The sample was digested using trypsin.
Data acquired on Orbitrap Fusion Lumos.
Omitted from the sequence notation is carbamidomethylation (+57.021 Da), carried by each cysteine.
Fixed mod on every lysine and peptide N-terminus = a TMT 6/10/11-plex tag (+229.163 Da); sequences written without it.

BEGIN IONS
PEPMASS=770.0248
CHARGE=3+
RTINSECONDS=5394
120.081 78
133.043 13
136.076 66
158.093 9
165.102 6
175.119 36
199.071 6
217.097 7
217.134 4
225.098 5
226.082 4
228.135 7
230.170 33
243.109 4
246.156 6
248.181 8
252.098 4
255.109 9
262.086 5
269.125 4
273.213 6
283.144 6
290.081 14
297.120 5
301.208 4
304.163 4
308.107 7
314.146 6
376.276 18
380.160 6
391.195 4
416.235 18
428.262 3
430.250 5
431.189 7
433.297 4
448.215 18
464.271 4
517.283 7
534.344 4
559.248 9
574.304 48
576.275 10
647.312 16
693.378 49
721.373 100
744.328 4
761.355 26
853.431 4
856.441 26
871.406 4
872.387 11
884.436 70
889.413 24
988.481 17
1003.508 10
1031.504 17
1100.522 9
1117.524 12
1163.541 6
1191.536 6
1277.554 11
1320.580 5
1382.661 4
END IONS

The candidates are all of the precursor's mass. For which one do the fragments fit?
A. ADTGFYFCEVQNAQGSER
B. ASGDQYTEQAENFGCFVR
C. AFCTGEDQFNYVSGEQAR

Candidate A, ADTGFYFCEVQNAQGSER.

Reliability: confident, 99%
Labelled peaks: 120.08 -> immonium F; 133.04 -> immonium C(cam); 136.08 -> immonium Y; 158.09 -> y1-NH3; 175.12 -> y1; 228.14 -> int VQ; 230.17 -> cleaved tag; 243.11 -> int QN; 262.09 -> int CE-CO; 273.21 -> a1; 290.08 -> int CE; 301.21 -> b1; 304.16 -> y2; 308.11 -> int FC; 314.15 -> int QNA; 391.20 -> y3; 416.24 -> b2; 431.19 -> y4-NH3; 448.22 -> y4; 517.28 -> b3; 559.25 -> y5-NH3; 574.30 -> b4; 576.28 -> y5; 647.31 -> y6; 693.38 -> a5; 721.37 -> b5; 744.33 -> y7-NH3; 761.36 -> y7; 856.44 -> a6; 871.41 -> y8-H2O; 872.39 -> y8-NH3; 884.44 -> b6; 889.41 -> y8; 988.48 -> y9; 1003.51 -> a7; 1031.50 -> b7; 1117.52 -> y10; 1163.54 -> a8; 1191.54 -> b8; 1277.55 -> y11; 1320.58 -> b9